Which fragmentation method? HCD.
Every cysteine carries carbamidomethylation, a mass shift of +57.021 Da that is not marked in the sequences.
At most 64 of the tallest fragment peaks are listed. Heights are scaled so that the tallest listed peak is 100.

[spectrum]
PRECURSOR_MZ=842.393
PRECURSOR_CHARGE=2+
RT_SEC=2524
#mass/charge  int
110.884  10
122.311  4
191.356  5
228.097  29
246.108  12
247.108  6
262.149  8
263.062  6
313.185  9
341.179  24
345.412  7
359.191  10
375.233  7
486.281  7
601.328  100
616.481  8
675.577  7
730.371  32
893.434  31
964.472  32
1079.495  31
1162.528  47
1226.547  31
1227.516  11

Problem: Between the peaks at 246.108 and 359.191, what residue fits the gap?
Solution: Difference 113.083, in line with leucine or isoleucine (L/I) (residue mass 113.084).

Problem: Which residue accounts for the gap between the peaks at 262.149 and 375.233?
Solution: Peak-to-peak difference 113.084; matches leucine or isoleucine (L/I), residue mass 113.084.

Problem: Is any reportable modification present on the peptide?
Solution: Yes: oxidation on M6.

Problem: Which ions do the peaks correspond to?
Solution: 228.10 [b3-H2O] | 246.11 [b3] | 262.15 [y2] | 341.18 [b4-H2O] | 359.19 [b4] | 375.23 [y3] | 601.33 [y5] | 730.37 [y6] | 893.43 [y7] | 964.47 [y8] | 1079.50 [y9] | 1162.53 [y10-CH4SO]

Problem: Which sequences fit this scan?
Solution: SGTLVM(ox)DAYEPEISR (secure)

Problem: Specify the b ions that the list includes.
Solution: b3 and b4.

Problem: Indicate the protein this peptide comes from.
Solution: Signal peptidase complex subunit 2 (SPCS2, Q15005), residues 200 to 214.